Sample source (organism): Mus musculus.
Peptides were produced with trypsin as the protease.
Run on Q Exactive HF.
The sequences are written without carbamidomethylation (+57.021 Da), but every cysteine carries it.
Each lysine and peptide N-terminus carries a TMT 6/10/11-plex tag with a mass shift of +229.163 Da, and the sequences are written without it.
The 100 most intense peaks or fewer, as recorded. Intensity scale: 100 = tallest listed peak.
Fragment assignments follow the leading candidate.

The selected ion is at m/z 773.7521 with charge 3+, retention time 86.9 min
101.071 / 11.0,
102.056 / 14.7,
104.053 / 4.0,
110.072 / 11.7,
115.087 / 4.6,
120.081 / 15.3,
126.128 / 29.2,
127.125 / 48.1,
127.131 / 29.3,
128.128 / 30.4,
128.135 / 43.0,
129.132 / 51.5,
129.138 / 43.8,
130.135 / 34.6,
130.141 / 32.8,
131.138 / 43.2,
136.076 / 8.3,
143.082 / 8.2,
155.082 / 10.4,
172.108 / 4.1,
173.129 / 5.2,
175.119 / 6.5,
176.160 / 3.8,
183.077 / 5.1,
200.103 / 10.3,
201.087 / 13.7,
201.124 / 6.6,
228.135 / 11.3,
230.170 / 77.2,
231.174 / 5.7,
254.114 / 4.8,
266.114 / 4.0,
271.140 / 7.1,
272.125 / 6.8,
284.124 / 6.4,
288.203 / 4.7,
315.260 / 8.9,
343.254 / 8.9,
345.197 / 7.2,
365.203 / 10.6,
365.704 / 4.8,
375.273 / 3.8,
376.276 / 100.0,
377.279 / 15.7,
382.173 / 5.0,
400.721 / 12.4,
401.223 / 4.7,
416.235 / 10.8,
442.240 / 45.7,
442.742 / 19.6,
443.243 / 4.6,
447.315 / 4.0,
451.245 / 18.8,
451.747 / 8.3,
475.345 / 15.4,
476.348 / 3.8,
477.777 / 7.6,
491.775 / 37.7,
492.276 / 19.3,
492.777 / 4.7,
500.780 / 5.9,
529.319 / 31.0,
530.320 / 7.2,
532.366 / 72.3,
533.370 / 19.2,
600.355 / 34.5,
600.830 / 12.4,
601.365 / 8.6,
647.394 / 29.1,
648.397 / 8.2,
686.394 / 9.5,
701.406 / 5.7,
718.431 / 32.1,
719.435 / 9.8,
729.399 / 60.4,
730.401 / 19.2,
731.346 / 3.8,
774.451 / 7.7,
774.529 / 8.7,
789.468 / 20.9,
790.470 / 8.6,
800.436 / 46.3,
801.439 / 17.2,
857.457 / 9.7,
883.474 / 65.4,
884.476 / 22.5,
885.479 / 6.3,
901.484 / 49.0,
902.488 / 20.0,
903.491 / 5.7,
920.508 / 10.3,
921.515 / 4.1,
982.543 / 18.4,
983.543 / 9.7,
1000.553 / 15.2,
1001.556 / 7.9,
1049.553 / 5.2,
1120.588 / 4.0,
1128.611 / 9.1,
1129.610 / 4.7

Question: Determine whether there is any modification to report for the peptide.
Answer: The answer is no.

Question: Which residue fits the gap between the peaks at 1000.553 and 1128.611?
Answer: The residue matching the gap of 128.058 is glutamine (Q), residue mass 128.059.

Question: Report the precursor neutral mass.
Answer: 2318.234 Da; that is (m/z − 1.00728) times 3.

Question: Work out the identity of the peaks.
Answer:
ion	m/z
Q immonium	101.071
E immonium	102.056
M immonium	104.053
internal-AA-CO	115.087
reporter	126.128
reporter	127.125
reporter	127.131
reporter	128.128
reporter	128.135
reporter	129.132
reporter	129.138
reporter	130.135
reporter	130.141
reporter	131.138
internal-AA	143.082
internal-QA-CO	172.108
internal-TV-CO	173.129
internal-AE-H2O	183.077
internal-QA	200.103
internal-AE	201.087
internal-TV	201.124
internal-VQ	228.135
cleaved tag	230.170
cleaved tag+i	231.174
internal-AEA-H2O	254.114
internal-QAA	271.140
internal-AEA	272.125
b1	345.197
y1	376.276
y1+i	377.279
b2	416.235
y2	475.345
y2+i	476.348
b3	529.319
b3+i	530.320
y3	532.366
y3+i	533.370
b4	600.355
y4	647.394
y4+i	648.397
y5-NH3	701.406
y5	718.431
y5+i	719.435
b5	729.399
b5+i	730.401
y6	789.468
y6+i	790.470
b6	800.436
b6+i	801.439
b7-H2O	883.474
b7-H2O+i	884.476
b7-H2O+2i	885.479
b7	901.484
b7+i	902.488
b7+2i	903.491
y7	920.508
y7+i	921.515
b8-H2O	982.543
b8-H2O+i	983.543
b8	1000.553
b8+i	1001.556
y8	1049.553
y9	1120.588
b9	1128.611
b9+i	1129.610

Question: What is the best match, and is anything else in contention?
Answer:
1) DALAEATVQAAEMAADGVK: confident

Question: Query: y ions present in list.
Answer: y1, y2, y3, y4, y5, y6, y7, y8 and y9.

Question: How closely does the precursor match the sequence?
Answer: Error +6.5 ppm vs. calculated m/z 773.7471.

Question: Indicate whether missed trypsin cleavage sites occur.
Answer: It has none.